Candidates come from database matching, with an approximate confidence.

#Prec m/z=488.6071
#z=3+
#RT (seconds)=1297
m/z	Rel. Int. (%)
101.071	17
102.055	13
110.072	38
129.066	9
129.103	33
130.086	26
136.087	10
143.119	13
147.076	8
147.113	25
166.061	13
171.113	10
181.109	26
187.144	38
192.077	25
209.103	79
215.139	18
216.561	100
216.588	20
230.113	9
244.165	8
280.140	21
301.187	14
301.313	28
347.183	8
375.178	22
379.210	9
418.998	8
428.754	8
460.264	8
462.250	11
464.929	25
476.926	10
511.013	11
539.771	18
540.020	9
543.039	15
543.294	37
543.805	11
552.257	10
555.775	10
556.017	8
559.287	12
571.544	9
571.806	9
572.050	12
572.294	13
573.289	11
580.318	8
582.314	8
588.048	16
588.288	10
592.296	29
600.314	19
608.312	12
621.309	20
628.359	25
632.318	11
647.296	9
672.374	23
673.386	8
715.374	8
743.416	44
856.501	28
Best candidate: AHAVTQLANRTPGK (high)
Error: -0.7 ppm
Explained intensity: 41%
Bonds covered: 9 of 13
Protein: T-complex protein 1 subunit beta (Cct2, P80314)
Cleavage: one end was not made by the enzyme
Explained peaks: 147.113 = y1 +K | 301.187 = y3 +PG | 672.374 = y6 +NRT | 743.416 = y7 +A | 856.501 = y8 +L | 428.754 = y8++ | 628.359 = y12++ | 464.929 = y13+++ +H | 209.103 = b2 +AH | 280.140 = b3 +A | 379.210 = b4 +V | 608.312 = b6 +TQ | 582.314 = b11++ | 129.103 = y1-H2O | 130.086 = y1-NH3 | 462.250 = b5-H2O | 181.109 = a2 | 580.318 = a6 | 101.071 = immonium Q | 110.072 = immonium H

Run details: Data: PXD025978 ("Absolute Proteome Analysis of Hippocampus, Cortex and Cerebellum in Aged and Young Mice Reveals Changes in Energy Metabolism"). The sample under study is from Mus musculus. The sample: strain: C57BL/10J; extract: SDS lysate, MED FASP LysC and trypsin digest. The protease here was trypsin. The measurements used Q Exactive HF as the mass spectrometer and HCD for fragmentation.